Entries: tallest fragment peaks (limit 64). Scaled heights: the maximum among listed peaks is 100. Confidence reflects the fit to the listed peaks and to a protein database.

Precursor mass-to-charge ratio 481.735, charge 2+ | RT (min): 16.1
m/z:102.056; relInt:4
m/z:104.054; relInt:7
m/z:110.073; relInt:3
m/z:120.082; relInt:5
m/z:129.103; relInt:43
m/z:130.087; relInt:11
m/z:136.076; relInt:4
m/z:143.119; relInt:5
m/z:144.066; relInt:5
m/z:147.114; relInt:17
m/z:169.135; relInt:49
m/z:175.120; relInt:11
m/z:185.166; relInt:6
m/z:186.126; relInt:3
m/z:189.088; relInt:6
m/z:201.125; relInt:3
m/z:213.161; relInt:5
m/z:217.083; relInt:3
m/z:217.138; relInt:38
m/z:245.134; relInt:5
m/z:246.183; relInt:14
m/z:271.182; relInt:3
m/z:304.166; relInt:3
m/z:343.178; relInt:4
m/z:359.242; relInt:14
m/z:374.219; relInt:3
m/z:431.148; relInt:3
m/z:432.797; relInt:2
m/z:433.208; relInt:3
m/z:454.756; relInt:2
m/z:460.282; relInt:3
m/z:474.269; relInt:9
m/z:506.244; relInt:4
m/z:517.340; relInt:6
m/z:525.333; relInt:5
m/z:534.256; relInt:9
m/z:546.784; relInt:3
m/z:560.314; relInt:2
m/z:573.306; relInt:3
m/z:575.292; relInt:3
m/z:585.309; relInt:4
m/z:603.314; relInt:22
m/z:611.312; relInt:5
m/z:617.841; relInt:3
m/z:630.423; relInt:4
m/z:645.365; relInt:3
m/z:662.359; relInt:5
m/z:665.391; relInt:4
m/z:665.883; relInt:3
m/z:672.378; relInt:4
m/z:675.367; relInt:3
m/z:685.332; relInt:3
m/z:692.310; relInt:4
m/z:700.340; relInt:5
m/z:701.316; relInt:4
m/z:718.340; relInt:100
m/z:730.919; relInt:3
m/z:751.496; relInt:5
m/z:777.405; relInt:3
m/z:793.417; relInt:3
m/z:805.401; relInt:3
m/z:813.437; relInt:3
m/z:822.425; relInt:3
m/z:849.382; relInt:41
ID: LMDEDALR [99%]
Chemical formula: C39H67N11O15S
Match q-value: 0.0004
Protein match: Bifunctional protein PyrR (pyrR, A0A8S0X6W9)
Position in protein: 9-16
Stretches of unproven order: A6-L7
Explained peaks:
718.34  y6
849.38  y7
217.14  a2
603.31  y5
359.24  y3
175.12  y1
474.27  y4
104.05  imm M
245.13  b2
102.06  imm E
701.32  y6-NH3
271.18  y2-NH3

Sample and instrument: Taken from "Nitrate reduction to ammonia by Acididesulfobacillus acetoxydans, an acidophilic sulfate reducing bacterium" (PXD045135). Species of origin: Acididesulfobacillus acetoxydans. Sample conditions: strain: DSM 29876; material: cells; medium: anoxic basal medium with glycerol and yeast extract; time: mid-exponential phase; treatment: nitrate as electron acceptor (20 mM nitrate). The digest was prepared with trypsin. Acquired on Orbitrap Exploris 480 with HCD.